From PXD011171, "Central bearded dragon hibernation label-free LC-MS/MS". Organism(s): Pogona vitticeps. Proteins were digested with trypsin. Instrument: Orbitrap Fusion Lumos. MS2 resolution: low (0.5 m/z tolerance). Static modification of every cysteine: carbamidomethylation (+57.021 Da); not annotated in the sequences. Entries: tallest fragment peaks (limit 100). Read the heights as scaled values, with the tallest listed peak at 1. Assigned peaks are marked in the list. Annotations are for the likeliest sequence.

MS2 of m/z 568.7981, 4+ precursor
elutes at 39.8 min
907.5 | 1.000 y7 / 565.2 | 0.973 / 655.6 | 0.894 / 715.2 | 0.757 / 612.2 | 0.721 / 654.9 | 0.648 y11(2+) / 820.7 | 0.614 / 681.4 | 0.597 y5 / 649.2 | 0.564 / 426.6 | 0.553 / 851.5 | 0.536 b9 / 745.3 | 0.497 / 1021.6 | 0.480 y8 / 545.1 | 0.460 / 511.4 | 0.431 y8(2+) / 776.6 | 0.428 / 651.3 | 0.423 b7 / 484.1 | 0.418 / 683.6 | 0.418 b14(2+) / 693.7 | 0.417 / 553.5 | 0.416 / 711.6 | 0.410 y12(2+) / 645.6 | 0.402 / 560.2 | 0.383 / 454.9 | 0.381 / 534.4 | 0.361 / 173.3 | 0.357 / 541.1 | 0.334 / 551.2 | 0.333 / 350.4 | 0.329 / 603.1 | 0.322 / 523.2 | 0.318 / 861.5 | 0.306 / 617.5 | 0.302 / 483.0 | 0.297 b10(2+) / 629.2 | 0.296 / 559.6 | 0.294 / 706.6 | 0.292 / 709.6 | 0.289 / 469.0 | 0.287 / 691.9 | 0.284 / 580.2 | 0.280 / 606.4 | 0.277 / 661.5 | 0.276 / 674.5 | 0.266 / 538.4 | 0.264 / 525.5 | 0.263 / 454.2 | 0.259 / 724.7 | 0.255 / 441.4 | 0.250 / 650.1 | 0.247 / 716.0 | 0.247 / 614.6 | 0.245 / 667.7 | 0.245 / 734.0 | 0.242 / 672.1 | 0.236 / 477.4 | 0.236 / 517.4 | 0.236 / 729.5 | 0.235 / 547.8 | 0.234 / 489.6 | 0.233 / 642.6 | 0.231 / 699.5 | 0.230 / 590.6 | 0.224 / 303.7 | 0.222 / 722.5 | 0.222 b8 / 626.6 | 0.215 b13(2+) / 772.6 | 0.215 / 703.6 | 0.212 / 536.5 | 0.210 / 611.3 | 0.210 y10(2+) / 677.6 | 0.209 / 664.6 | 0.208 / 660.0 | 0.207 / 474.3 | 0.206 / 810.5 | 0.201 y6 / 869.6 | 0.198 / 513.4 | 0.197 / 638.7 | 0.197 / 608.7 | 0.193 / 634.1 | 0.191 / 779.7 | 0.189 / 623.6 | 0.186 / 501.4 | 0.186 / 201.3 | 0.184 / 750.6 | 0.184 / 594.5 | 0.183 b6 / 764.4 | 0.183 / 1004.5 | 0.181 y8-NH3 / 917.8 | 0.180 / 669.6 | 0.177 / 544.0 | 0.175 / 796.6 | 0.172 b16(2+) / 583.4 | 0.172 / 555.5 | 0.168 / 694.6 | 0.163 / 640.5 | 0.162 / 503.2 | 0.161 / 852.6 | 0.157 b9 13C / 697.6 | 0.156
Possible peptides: {"TVKHGAGAEISTVNPEQYSKR": "99%"}
Modified residues: none; Chemical formula: C97H158N30O33; Calculated monoisotopic mass: 2271.1608 Da; Bond coverage: 10 of 20; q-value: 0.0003; Stretches of unproven order: T1-A6, T12-V13, Q17-R21